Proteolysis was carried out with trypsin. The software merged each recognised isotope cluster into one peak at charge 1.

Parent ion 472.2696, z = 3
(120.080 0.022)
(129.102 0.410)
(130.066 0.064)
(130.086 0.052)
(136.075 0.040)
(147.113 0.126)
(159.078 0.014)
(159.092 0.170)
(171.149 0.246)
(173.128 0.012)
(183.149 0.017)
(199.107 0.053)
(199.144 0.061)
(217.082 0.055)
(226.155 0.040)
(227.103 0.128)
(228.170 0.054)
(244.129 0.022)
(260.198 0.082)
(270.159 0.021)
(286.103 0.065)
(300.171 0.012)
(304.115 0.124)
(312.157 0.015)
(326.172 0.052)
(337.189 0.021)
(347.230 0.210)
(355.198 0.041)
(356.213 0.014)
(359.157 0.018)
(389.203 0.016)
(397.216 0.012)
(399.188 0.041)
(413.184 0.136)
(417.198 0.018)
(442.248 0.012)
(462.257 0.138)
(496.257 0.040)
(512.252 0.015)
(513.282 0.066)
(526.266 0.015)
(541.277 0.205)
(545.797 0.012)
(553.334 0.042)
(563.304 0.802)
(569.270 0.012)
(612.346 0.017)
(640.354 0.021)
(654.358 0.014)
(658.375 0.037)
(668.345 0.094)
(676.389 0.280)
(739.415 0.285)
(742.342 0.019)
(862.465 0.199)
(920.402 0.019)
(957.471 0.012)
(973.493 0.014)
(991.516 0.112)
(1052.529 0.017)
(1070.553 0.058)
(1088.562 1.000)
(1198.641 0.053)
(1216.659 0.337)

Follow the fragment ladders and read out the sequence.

The precursor has m/z 472.2696 and charge 3+, which gives a neutral mass of 1413.787 Da.

y ions read from the C-terminal end; the starting point is water plus a proton (19.018):
y1 147.113: +128.095 = K
y2 260.198: +113.085 = L/I
y3 347.230: +87.032 = S
y4 462.257: +115.027 = D
y5 563.304: +101.047 = T
y6 676.389: +113.085 = L/I
y7 862.465: +186.076 = W
y8 991.516: +129.051 = E
y9 1088.562: +97.046 = P
y10 1216.659: +128.097 = K
Spacing between the final y ion and MH+: 198.14 = maybe V + V

b-ion series, N-terminus onward, starting at 1.007 (a proton):
b2 199.144: +198.137 = maybe V + V
b? 553.334: +354.190 = residues left unassigned
b? 739.415: +186.081 = W

Combined: <198.137>KPEWLTDSLK. These steps give only the mass of each gap. I and L are not distinguished.

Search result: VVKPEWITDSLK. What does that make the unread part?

VV accounts for the 198.137 gap (calc. 198.137).
The whole peptide comes to 1413.787 Da, against 1413.787 measured.

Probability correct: 99%
Assignments: 129.102 y1-H2O | 130.086 y1-NH3 | 147.113 y1 | 159.092 W immonium | 171.149 a2 | 199.107 int(PE-CO) | 199.144 b2 | 217.082 int(TD) | 226.155 int(KP) | 227.103 int(PE) | 228.170 int(VK) | 260.198 y2 | 286.103 int(TDS-H2O) | 300.171 int(WI) | 304.115 int(TDS) | 337.189 int(KPE-H2O) | 347.230 y3 | 355.198 int(KPE) | 413.184 int(PEW) | 417.198 int(ITDS) | 462.257 y4 | 496.257 y8²⁺ | 526.266 int(PEWI) | 541.277 int(KPEW) | 553.334 b5 | 563.304 y5 | 676.389 y6 | 739.415 b6 | 742.342 int(PEWITD) | 862.465 y7 | 973.493 y8-H2O | 991.516 y8 | 1070.553 y9-H2O | 1088.562 y9 | 1198.641 y10-H2O | 1216.659 y10